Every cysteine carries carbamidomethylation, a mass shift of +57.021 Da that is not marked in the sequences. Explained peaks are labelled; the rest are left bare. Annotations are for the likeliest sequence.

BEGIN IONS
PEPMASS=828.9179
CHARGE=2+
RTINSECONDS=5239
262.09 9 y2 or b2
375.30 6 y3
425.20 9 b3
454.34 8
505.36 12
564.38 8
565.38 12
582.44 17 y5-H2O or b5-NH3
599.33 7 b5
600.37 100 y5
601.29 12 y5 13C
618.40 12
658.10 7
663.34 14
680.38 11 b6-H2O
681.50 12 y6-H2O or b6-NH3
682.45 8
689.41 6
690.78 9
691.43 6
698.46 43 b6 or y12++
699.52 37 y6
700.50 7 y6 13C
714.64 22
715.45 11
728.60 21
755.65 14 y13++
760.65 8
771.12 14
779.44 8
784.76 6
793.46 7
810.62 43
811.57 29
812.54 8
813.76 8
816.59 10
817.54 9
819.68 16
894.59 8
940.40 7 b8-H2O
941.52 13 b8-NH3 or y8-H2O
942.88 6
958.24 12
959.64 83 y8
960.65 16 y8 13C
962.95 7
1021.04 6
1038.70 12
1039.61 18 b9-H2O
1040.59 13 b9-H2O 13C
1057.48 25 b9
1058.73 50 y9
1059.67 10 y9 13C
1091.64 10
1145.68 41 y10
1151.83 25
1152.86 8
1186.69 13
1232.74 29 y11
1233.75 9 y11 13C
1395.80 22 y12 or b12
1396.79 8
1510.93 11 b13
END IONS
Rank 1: FNYSSVMEVPKIDK (high)
Theoretical neutral mass: 1655.8229 Da
Error: -1.0 ppm
Protein match: Large ribosomal subunit protein uL5 (rplE, A6QJ80)
Protein positions: 20-33
Observed mass: 1655.821 Da
Order taken from the database: N2-Y3, M7-E8, P10-K11, I12-D13

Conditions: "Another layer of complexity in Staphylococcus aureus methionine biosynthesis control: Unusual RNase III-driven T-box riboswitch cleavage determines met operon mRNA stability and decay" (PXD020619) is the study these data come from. Taxonomy: Staphylococcus aureus subsp. aureus str. Newman. Proteolytic enzyme: trypsin. The data were collected using CID fragmentation. MS2 resolution: low (0.5 m/z tolerance).